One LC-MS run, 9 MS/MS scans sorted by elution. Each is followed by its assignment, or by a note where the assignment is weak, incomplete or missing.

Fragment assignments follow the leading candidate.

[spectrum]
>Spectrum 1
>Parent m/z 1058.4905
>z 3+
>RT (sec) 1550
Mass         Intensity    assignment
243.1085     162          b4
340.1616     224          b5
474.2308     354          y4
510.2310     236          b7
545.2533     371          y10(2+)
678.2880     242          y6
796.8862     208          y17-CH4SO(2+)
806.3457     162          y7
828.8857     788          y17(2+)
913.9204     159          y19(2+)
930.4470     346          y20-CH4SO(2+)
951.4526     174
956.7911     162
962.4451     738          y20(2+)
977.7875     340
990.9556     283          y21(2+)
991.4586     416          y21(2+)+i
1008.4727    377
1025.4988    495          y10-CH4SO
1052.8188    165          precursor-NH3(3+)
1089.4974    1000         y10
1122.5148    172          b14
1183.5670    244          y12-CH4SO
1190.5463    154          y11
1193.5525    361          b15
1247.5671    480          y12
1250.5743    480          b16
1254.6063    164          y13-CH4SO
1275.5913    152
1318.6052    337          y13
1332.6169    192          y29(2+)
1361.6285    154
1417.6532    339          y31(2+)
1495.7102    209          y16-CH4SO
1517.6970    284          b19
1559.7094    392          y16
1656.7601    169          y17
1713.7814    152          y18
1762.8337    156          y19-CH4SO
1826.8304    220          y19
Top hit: GGAGPP[Oxidation]GP[Oxidation]EGGKGAAGPP[Oxidation]GPP[Oxidation]GAAGTP[Oxidation]GLQGM[Oxidation]P[Oxidation]GER, 0.40; or anything else, 0.60
Measured neutral mass: 3172.450 Da

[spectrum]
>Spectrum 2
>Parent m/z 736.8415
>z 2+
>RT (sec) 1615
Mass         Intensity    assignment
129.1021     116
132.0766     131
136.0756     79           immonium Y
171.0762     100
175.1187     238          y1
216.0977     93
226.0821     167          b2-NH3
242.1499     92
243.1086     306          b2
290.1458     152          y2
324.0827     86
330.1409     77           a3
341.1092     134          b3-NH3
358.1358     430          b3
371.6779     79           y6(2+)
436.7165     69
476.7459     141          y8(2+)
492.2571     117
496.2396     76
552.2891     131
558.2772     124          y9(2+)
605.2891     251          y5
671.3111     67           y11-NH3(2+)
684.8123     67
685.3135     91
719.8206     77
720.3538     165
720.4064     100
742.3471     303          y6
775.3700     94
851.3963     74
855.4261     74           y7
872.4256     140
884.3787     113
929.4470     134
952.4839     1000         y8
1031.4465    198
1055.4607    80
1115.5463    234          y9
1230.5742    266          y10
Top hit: NQDYPIHSVEDR, 0.99
Measured neutral mass: 1471.668 Da
Residues the ladder does not order: N1-Q2, S8-E10

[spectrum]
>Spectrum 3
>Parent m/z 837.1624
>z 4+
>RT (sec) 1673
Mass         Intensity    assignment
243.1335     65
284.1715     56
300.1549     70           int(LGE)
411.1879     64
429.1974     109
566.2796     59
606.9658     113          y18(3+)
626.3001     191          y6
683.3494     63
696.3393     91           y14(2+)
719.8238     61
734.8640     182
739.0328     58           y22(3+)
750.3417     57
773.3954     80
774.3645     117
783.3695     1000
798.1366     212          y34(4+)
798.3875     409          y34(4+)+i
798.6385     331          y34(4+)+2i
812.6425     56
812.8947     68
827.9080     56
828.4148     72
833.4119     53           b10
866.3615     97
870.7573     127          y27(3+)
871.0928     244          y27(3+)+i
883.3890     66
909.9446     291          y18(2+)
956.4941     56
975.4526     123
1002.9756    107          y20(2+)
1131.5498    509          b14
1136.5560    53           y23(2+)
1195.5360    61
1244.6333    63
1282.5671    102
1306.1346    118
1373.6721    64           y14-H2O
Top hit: VGP[Oxidation]P[Oxidation]GPAGAPGP[Oxidation]AGPLGEP[Oxidation]GKEGPP[Oxidation]GLRGDP[Oxidation]GSHGR, 0.15; or VGPP[Oxidation]GPAGAP[Oxidation]GP[Oxidation]AGPLGEP[Oxidation]GKEGP[Oxidation]PGLRGDP[Oxidation]GSHGR, 0.15; or VGP[Oxidation]P[Oxidation]GPAGAP[Oxidation]GPAGPLGEP[Oxidation]GKEGP[Oxidation]PGLRGDP[Oxidation]GSHGR, 0.10; or anything else, 0.60
Measured neutral mass: 3344.620 Da

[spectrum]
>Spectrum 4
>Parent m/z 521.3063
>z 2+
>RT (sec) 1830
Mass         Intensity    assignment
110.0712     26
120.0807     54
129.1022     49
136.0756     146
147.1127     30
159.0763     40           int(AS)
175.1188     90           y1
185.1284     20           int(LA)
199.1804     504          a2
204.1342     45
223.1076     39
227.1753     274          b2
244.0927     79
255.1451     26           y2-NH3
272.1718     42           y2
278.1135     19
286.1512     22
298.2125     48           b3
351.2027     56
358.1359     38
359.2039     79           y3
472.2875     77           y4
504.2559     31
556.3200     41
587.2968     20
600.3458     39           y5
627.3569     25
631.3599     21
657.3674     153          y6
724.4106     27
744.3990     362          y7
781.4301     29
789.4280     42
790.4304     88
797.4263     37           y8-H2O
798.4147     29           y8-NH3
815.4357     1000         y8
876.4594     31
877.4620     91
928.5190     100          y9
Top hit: LLASGQLSPR, 0.99
Measured neutral mass: 1040.598 Da
Residues the ladder does not order: none

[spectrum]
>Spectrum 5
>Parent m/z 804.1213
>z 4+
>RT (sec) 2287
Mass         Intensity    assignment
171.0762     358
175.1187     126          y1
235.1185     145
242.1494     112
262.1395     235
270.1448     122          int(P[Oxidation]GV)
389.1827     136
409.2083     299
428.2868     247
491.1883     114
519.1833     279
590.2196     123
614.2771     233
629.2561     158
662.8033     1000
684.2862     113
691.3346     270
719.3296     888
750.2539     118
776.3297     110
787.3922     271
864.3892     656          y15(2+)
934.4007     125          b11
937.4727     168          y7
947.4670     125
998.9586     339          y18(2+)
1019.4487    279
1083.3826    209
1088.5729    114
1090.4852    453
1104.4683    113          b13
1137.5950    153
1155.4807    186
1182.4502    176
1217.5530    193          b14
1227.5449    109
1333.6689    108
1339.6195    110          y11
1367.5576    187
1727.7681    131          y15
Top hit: GHP[Oxidation]GAP[Oxidation]GPSGSP[Oxidation]GLP[Oxidation]GVP[Oxidation]GSMGDMVNYDEIKR, 0.25; or anything else, 0.75
Measured neutral mass: 3212.456 Da

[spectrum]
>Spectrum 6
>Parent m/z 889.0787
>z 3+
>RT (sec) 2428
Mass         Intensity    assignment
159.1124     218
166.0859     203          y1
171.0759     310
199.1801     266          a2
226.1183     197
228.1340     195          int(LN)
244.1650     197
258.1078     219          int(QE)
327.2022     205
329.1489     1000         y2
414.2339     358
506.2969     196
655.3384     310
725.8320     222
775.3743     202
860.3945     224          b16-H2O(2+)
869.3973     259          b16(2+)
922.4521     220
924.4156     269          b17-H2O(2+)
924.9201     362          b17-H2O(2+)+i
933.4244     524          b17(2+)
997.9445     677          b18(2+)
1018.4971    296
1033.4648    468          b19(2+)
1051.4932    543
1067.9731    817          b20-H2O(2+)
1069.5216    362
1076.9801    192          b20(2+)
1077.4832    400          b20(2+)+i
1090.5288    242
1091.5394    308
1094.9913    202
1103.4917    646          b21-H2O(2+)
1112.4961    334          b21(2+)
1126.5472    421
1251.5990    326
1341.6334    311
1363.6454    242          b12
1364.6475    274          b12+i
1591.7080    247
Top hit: LLNEASTTHHC[Carbamidomethyl]VETGSQEASAIYF, 0.90
Measured neutral mass: 2664.214 Da
Residues the ladder does not order: L1-V12, E13-S16

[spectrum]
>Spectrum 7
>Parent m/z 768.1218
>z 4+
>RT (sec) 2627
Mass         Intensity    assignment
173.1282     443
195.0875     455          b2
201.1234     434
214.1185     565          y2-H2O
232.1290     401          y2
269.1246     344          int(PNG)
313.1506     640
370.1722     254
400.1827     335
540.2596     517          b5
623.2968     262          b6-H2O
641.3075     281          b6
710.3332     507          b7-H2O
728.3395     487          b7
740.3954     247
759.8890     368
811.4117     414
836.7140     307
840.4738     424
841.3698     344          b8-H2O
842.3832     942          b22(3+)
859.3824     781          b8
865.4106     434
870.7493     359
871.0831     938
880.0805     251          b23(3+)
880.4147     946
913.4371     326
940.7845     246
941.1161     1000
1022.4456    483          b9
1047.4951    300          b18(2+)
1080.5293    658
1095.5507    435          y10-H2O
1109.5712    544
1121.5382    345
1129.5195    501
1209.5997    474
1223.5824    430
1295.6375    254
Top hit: HGMTLTSMYQNSNIQIHHYPNGIVTVN, 0.90
Measured neutral mass: 3068.458 Da
Residues the ladder does not order: H1-G2, M3-L5, Q10-H18, Y19-G22, V24-T25, V26-N27

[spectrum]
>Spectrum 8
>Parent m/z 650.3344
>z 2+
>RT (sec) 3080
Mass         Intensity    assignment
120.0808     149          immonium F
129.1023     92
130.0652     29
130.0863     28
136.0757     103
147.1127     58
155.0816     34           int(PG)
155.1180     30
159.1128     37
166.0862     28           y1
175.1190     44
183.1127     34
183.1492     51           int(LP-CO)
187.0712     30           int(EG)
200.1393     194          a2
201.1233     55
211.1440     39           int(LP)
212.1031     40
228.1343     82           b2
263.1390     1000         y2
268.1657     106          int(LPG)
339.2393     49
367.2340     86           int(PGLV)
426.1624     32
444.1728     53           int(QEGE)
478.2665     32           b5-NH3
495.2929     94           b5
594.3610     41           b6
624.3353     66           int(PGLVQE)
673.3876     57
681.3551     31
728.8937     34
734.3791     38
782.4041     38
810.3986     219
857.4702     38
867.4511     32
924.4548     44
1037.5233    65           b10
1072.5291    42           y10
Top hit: NLPGLVQEGEPF, 0.70; or anything else, 0.30
Measured neutral mass: 1298.654 Da

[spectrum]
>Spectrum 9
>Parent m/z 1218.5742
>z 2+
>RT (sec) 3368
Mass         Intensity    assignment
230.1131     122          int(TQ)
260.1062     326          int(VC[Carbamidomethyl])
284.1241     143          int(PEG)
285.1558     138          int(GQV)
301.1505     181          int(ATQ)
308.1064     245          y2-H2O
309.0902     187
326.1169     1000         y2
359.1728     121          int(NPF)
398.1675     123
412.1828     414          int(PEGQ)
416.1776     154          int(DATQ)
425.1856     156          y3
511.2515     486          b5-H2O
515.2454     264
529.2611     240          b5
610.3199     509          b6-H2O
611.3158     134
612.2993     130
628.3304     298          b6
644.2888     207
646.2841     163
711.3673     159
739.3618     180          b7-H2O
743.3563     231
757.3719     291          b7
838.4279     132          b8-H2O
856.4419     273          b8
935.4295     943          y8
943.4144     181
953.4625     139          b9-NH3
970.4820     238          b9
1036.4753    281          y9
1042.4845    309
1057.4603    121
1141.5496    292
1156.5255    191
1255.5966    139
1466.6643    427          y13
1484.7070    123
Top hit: IDATQVEVNPFGETPEGQVVC[Carbamidomethyl]F, 0.90
Measured neutral mass: 2435.134 Da
Residues the ladder does not order: I1-Q5, P10-E13, P15-V19, C21-F22

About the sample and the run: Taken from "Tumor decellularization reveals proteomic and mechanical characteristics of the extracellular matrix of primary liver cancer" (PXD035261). The analysed material came from Homo sapiens. The digestion used trypsin. Run on Orbitrap Fusion Lumos, fragmented with HCD.